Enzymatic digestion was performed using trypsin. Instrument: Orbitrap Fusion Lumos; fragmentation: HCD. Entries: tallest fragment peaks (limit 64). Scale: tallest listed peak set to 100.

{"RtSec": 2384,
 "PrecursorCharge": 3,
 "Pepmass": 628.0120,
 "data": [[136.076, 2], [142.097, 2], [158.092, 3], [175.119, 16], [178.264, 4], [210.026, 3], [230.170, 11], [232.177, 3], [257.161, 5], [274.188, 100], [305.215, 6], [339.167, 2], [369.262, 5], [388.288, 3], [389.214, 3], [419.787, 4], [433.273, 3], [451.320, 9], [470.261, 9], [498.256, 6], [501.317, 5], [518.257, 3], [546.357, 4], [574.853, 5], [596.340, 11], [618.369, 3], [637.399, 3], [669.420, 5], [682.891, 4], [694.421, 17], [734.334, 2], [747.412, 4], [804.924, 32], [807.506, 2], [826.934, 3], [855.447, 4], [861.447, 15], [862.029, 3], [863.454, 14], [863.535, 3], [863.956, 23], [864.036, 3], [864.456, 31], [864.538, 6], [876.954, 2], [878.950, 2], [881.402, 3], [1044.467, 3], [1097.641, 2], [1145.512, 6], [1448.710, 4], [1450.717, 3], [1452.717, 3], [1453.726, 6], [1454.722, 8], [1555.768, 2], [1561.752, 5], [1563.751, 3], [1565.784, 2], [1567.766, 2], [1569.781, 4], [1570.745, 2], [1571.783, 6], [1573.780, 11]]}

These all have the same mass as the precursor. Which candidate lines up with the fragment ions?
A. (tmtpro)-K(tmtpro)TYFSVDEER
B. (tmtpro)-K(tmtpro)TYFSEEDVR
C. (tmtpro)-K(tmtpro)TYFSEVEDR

Option B. Matched b and y ion counts: 10 for A, 16 for B and 12 for C.

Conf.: very strong, 99%
Fragment matches: 175.119 y1, 274.188 y2, 389.214 y3, 518.257 y4, 734.334 y6, 881.402 y7, 1044.467 y8, 1145.512 y9, 369.262 b1^2, 419.787 b2^2, 501.317 b3^2, 574.853 b4^2, 618.369 b5^2, 682.891 b6^2, 747.412 b7^2, 804.924 b8^2, 158.092 y1-NH3, 257.161 y2-NH3, 136.076 imm(Y), 305.215 tag ion